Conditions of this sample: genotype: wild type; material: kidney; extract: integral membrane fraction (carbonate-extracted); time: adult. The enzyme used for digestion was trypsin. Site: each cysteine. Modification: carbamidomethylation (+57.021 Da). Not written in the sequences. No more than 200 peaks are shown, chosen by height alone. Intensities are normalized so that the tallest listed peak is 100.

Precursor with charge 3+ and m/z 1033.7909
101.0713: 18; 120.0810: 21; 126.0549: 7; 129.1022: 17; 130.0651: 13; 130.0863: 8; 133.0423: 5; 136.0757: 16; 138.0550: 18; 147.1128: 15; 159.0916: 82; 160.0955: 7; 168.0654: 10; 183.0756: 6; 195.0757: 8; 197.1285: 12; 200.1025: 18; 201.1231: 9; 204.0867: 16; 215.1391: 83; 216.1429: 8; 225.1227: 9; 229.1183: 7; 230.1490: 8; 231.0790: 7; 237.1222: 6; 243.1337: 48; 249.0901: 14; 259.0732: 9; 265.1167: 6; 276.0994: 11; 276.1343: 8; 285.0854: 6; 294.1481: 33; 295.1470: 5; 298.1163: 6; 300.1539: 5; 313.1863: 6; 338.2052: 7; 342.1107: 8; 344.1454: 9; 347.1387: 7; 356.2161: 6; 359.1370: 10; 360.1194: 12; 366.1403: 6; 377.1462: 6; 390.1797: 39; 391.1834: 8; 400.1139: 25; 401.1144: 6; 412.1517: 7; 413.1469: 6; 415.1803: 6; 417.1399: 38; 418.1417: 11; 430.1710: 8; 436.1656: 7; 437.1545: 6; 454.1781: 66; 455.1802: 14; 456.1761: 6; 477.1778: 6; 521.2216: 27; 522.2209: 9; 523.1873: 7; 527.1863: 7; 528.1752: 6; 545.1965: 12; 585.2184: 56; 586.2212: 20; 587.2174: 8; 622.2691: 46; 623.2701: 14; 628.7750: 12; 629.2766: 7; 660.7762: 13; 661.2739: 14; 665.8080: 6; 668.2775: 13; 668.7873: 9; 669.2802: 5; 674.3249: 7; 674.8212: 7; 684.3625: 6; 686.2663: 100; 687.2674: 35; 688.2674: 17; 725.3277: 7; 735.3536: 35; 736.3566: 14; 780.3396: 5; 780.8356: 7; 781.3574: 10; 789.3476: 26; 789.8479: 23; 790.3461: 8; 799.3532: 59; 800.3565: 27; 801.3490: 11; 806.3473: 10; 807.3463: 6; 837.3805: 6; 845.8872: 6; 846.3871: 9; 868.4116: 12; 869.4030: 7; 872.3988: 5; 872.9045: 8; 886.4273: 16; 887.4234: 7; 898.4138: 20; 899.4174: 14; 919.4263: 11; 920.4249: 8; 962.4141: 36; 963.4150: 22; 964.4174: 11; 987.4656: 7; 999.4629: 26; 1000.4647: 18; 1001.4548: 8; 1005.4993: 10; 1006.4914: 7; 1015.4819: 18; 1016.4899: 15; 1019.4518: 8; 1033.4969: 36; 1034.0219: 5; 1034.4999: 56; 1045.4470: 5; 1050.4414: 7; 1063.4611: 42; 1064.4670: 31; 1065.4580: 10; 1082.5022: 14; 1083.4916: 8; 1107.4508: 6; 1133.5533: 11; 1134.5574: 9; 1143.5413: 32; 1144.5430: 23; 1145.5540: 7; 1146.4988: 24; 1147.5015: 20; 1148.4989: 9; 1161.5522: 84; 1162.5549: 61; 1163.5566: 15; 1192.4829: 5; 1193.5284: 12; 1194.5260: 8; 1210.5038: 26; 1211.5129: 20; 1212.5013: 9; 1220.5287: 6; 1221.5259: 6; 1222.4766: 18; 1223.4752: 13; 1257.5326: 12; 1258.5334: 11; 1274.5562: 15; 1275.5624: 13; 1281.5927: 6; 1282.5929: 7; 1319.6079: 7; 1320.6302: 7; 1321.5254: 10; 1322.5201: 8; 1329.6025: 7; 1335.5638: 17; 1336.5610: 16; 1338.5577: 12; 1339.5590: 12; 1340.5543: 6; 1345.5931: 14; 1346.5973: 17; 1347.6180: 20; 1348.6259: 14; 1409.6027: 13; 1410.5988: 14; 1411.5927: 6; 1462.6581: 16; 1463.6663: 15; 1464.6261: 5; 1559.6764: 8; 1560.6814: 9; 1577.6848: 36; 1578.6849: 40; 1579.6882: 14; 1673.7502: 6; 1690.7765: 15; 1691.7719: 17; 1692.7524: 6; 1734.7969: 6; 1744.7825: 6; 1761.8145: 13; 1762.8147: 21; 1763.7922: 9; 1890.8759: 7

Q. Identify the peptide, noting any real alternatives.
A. EILGDRDSFQWDDLAQM(ox)TYLTMCM(ox)K
Reliability: 99%

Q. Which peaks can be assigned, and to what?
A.
686.27	y5+
1161.55	b10+
215.14	a2+
159.09	imm W
454.18	y3+
1162.55	b10+ isotope
799.35	y6+
585.22	y4+
243.13	b2+
622.27	y5-CH4SO+
1063.46	y8+
1578.68	b13+ isotope
390.18	y3-CH4SO+
417.14	internal WDD
962.41	y7+
1577.68	b13+
687.27	y5+ isotope
735.35	y6-CH4SO+
294.15	y2+
1143.54	b10-H2O+
1064.47	y8+ isotope
800.36	y6+ isotope
521.22	y4-CH4SO+
1210.50	y9+
999.46	y8-CH4SO+
789.35	b13++
1146.50	y9-CH4SO+
1144.54	b10-H2O+ isotope
789.85	b13++ isotope
963.42	y7+ isotope
1762.81	b15+ isotope
120.08	imm F
1147.50	y9-CH4SO+ isotope
1211.51	y9+ isotope
898.41	y7-CH4SO+
586.22	y4+ isotope
1015.48	b9-H2O+
101.07	imm Q
1000.46	y8-CH4SO+ isotope
200.10	internal AQ
129.10	y1-H2O+
1691.77	b14+ isotope
688.27	y5+ 2nd isotope
1346.60	y11-CH4SO+ isotope
1335.56	y21-NH3++
1462.66	b12+
886.43	b8+
136.08	imm Y
1463.67	b12+ isotope
147.11	y1+
1690.78	b14+
1274.56	y10-CH4SO+
1163.56	b10+ 2nd isotope
1016.49	b9-H2O+ isotope
455.18	y3+ isotope
1579.69	b13+ 2nd isotope
1345.59	y11-CH4SO+
899.42	y7-CH4SO+ isotope
623.27	y5-CH4SO+ isotope
661.27	y10-NH3++
1410.60	y11+ isotope
736.36	y6-CH4SO+ isotope
249.09	internal M(ox)T
1761.81	b15+
1409.60	y11+
660.78	y10-H2O++
1275.56	y10-CH4SO+ isotope
868.41	b8-H2O+
1339.56	y10+ isotope
545.20	internal QWDD
1338.56	y10+
1133.55	a10+
276.10	internal QM(ox)
418.14	internal WDD isotope
964.42	y7+ 2nd isotope
1321.53	y10-NH3+
359.14	internal QM(ox)T-H2O
1560.68	b13-H2O+ isotope
344.15	internal DDL
225.12	b2-H2O+
1134.56	a10+ isotope
1148.50	y9-CH4SO+ 2nd isotope
522.22	y4-CH4SO+ isotope
846.39	b14++ isotope
201.12	internal DL-CO
230.15	y2-CH4SO+
1322.52	y10-NH3+ isotope
430.17	internal QWD
276.13	internal FQ
130.09	y1-NH3+
790.35	b13++ 2nd isotope
216.14	a2+ isotope
391.18	y3-CH4SO+ isotope
1559.68	b13-H2O+
872.90	b15-H2O++ isotope
160.10	imm W isotope
229.12	internal DL
674.32	b11++
1145.55	b10-H2O+ 2nd isotope
347.14	internal AQM(ox)
780.84	b13-NH3++
674.82	b11++ isotope
338.21	b3-H2O+
231.08	internal M(ox)T-H2O
869.40	b8-NH3+
436.17	y3-H2O+
412.15	internal M(ox)TY
887.42	b8+ isotope
356.22	b3+
665.81	b11-NH3++
837.38	b14-NH3++
845.89	b14++
1340.55	y10+ 2nd isotope
377.15	internal QM(ox)T
415.18	internal DDLA
265.12	internal TY
313.19	internal LAQ
1744.78	b15-NH3+
237.12	internal TY-CO
1673.75	b14-NH3+
437.15	y3-NH3+
1411.59	y11+ 2nd isotope
684.36	b6+
780.34	b13-H2O++
133.04	imm C(cam)
872.40	b15-H2O++
1192.48	y9-H2O+
1045.45	y8-H2O+
300.15	internal DLA

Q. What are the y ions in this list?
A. y1, y2, y3, y4, y5, y6, y7, y8, y9, y10 and y11.